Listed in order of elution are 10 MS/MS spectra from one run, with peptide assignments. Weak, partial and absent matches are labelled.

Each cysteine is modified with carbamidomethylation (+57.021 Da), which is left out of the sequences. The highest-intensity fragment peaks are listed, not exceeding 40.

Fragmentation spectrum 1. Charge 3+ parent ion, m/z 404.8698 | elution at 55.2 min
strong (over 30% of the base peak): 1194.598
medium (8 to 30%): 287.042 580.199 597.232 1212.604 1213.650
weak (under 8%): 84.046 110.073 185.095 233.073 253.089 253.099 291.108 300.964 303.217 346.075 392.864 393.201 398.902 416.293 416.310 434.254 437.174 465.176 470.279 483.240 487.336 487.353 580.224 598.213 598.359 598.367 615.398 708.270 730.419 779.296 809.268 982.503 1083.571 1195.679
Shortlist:
* ETDHDQAIRK (prob. 99%)
PTMs: none
Formula: C49H81N17O19
Bond coverage: 7 of 9
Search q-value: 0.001
Fragment ions:
1212.60 → prec
580.20 → b5-H2O
487.34 → y4
598.37 → y5-NH3
982.50 → y8
416.29 → y3
303.22 → y2
708.27 → b6-H2O
730.42 → y6
1083.57 → y9
779.30 → b7-H2O
615.40 → y5
465.18 → b4-H2O
84.05 → E-H2O immonium
110.07 → H immonium
483.24 → y8-NH3++
598.21 → b5

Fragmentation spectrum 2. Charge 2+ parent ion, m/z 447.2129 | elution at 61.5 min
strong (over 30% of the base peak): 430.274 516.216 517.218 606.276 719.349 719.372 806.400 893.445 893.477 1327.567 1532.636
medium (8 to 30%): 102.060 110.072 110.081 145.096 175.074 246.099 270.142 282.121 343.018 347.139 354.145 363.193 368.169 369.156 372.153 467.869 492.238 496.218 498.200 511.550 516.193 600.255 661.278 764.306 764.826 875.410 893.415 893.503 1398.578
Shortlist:
* SSLNESEK (prob. 99%)
PTMs: none
Formula: C35H60N10O17
Bond coverage: 5 of 7
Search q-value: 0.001
Fragment ions:
606.28 → y5
719.37 → y6
806.40 → y7
175.07 → b2
492.24 → y4
363.19 → y3

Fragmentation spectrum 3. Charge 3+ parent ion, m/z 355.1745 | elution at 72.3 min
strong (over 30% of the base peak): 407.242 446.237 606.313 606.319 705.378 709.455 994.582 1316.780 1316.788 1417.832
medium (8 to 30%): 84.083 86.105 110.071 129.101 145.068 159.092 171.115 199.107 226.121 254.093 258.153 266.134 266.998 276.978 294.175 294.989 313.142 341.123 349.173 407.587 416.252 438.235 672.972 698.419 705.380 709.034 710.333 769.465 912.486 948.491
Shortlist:
* DGWVGHHQK (prob. 60%)
Fragment ions:
705.38 → y6
446.24 → y7++
606.31 → y5
349.17 → prec-H2O+++
948.49 → y8
341.12 → b3-H2O
129.10 → y1-H2O
110.07 → H immonium
159.09 → W immonium

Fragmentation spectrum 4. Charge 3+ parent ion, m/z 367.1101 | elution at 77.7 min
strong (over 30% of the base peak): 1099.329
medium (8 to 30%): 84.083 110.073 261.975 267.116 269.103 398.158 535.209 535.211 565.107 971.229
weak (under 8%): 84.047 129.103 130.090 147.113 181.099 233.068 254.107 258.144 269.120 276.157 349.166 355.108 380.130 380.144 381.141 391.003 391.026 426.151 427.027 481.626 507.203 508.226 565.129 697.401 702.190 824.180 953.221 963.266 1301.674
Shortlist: no peptide assigned

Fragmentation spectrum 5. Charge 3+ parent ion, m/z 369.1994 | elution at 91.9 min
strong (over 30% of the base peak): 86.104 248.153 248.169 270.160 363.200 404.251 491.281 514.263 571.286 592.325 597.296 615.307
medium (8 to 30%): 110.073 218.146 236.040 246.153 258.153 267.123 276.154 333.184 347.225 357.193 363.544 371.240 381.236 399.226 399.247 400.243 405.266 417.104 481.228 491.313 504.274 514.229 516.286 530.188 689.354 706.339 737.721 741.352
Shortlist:
* RELDTSGVTK (prob. 90%)
PTMs: none
Formula: C45H80N14O18
Bond coverage: 4 of 9
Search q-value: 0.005
Fragment ions:
514.26 → b4
491.28 → y5
404.25 → y4
363.20 → prec-H2O+++
615.31 → b5
597.30 → b5-H2O
592.33 → y6
741.35 → b7-H2O
347.23 → y3
371.24 → a3
258.15 → a2
689.35 → y7-H2O

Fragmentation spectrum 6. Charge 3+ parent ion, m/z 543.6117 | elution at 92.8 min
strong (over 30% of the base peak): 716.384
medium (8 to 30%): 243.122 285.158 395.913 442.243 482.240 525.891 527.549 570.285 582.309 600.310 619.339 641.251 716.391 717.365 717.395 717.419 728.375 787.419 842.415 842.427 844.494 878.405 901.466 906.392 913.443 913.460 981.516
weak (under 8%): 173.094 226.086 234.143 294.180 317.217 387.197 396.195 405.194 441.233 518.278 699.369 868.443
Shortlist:
* KANQGTQNAPTLEEK (prob. 99%)
PTMs: none
Formula: C67H113N21O26
Bond coverage: 8 of 14
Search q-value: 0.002
Fragment ions:
716.38 → y6
728.38 → b7
619.34 → y5
901.47 → y8
842.42 → b8
600.31 → b6
913.44 → b9
787.42 → y7
482.24 → b5-NH3
582.31 → b6-H2O
442.24 → b4
405.19 → y3
699.37 → y6-NH3
441.23 → internal-PTLE
518.28 → y4

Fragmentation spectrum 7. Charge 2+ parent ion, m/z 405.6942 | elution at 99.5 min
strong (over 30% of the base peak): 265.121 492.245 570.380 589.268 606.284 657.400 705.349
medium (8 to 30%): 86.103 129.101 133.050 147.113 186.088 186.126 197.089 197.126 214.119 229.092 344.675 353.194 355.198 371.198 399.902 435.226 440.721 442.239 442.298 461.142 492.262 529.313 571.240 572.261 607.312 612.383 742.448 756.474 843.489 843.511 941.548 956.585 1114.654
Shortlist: none found

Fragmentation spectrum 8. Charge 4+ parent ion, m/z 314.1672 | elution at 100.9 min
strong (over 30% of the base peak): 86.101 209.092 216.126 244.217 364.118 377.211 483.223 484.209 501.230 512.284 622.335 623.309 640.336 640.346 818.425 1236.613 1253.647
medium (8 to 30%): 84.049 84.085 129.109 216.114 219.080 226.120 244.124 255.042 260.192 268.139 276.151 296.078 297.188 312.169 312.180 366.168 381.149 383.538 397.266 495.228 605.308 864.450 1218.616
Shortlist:
* DKQEIQDHLK (prob. 90%)
PTMs: none
Formula: C53H88N16O19
Bond coverage: 4 of 9
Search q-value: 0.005
Fragment ions:
623.31 → y5-NH3
622.34 → y5-H2O
1253.65 → prec
501.23 → b4
484.21 → b4-NH3
640.35 → y5
512.28 → y4
377.21 → y6++
483.22 → b4-H2O
864.45 → y7-H2O
226.12 → b2-H2O
381.15 → internal-QDH
260.19 → y2

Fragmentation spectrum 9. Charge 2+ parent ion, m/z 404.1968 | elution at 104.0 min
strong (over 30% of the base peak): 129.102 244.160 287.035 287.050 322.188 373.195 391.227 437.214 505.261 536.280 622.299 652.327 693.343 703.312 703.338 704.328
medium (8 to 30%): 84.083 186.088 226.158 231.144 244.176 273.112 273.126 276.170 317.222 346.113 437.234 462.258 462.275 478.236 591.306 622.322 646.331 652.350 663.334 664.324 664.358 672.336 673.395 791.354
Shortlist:
* NACAFPK (prob. 65%)
Fragment ions:
129.10 → y1-H2O
622.30 → y5
693.34 → y6
391.23 → y3
186.09 → b2
462.28 → y4
346.11 → b3

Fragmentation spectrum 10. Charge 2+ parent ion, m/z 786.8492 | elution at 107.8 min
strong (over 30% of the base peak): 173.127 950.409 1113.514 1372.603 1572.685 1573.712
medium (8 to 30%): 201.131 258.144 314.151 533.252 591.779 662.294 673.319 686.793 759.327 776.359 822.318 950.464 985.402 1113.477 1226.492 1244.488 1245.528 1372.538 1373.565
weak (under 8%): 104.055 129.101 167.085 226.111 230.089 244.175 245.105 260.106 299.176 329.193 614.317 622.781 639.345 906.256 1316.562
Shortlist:
* TVGAMYSSNERDDK (prob. 90%)
PTMs: none
Formula: C63H101N19O26S
Bond coverage: 5 of 13
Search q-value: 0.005
Fragment ions:
1572.69 → prec
950.41 → y8
1372.60 → y12
173.13 → a2
686.79 → y12++
1113.48 → y9
776.36 → y6
258.14 → b3
1226.49 → y10-H2O
759.33 → y6-NH3
104.06 → M immonium
129.10 → y1-H2O
260.11 → internal-GAM

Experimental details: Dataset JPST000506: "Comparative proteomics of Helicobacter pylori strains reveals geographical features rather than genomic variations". Conditions of this sample: organism: Helicobacter pylori. Enzymatic digestion was performed using trypsin.